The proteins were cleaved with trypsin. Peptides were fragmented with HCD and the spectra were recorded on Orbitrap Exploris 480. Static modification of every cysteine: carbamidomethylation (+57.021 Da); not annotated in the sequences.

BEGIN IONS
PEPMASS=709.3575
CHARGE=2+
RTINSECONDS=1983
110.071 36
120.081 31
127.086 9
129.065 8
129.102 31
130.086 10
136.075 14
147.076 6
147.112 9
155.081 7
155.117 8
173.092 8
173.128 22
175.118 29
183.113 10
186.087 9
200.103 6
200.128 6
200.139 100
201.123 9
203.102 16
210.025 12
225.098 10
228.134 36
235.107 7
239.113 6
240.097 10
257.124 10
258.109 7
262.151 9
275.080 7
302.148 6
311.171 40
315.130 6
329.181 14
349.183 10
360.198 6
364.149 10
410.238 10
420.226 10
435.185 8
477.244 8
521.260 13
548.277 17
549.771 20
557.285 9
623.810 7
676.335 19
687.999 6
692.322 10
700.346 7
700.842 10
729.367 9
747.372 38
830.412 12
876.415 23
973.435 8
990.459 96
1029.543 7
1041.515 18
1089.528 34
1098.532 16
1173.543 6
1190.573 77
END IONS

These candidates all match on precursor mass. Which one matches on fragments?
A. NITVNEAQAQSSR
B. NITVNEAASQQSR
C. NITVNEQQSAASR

Answer: A
In terms of matched b and y ions, the counts are 13 for A, 10 for B and 9 for C.

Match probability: 99%
Labelled peaks: 173.128 (int TV-CO), 175.118 (y1), 183.113 (int TV-H2O), 200.103 (int AQ), 200.139 (a2), 201.123 (int TV), 228.134 (b2), 262.151 (y2), 311.171 (b3-H2O), 315.130 (int NEA), 329.181 (b3), 349.183 (y3), 410.238 (b4-H2O), 477.244 (y4), 548.277 (y5), 676.335 (y6), 700.346 (p-H2O^2+), 700.842 (p-NH3^2+), 729.367 (y7-H2O), 747.372 (y7), 876.415 (y8), 973.435 (y9-NH3), 990.459 (y9), 1089.528 (y10), 1173.543 (y11-NH3), 1190.573 (y11)